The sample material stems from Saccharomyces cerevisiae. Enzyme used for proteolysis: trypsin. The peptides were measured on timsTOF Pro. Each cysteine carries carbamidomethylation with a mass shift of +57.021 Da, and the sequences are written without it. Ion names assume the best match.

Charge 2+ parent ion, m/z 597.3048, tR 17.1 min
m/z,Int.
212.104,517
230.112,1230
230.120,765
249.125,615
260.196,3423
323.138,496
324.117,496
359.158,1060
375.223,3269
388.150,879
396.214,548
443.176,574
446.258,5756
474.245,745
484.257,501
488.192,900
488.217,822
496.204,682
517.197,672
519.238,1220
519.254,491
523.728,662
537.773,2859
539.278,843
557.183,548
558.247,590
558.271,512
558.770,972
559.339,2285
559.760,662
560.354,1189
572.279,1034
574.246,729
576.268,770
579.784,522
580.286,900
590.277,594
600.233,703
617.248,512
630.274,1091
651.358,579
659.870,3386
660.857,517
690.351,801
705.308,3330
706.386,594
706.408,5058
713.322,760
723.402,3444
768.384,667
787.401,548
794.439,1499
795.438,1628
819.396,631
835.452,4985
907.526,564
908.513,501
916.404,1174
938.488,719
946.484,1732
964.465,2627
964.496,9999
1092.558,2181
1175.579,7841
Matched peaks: 260.196 = y2 | 375.223 = y3 | 446.258 = y4 | 559.339 = y5 | 706.408 = y6 | 835.452 = y7 | 964.496 = y8 | 1092.558 = y9 | 230.112 = b2 | 359.158 = b3 | 488.192 = b4 | 819.396 = b7 | 946.484 = y8-H2O | 474.245 = y8-NH3 2+ | 537.773 = y9-H2O 2+ | 212.104 = b2-H2O | 617.248 = b5-H2O | 916.404 = b8-H2O
Top candidate: TQEEFLADLK [99%]
PTMs: none
Elemental formula: C53H84N12O19
Explained intensity: 49%
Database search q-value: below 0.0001
Observed mass: 1192.595 Da